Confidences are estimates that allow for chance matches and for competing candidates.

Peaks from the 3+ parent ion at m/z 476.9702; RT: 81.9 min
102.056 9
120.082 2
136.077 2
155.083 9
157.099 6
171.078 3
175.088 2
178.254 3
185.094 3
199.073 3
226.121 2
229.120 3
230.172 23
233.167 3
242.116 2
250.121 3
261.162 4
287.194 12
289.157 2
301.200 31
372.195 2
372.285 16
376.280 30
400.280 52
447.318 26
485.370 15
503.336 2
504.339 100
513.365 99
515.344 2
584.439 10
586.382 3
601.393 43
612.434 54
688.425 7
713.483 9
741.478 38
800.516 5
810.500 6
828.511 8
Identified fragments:
mz,ion
376.28,y1
447.32,y2
504.34,y3
601.39,y4
301.20,y4++
688.43,y5
287.19,b1
400.28,b2
513.37,b3
612.43,b4
741.48,b5
828.51,b6
810.50,b6-H2O
372.29,a2
485.37,a3
584.44,a4
713.48,a5
800.52,a6
155.08,int(PG)
157.10,int(SP-CO)
185.09,int(SP)
226.12,int(PGA)
229.12,int(VE)
242.12,int(SPG)
102.06,E immonium
230.17,whole tag
Potential peptides:
1. (tmt)-GLLVESPGAK(tmt) (prob. 99%)
Chemical formula: C59[13C]8H115N13[15N]2O18
Monoisotopic mass: 1427.8754 Da
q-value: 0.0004
Protein: Asparagine--tRNA ligase (asnS, Q24MK1)
Residues: 77-86
Observed mass: 1427.889 Da
Stretches of unproven order: none

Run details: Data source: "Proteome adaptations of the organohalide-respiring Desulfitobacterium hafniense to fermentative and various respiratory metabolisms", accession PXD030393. Sample species: Desulfitobacterium hafniense DCB-2. Experimental condition: strain: DCB-2; material: cells; extract: OFF-Gel peptide fraction; fraction: 06. Proteolytic enzyme: trypsin. These are HCD spectra acquired on Orbitrap Fusion Lumos.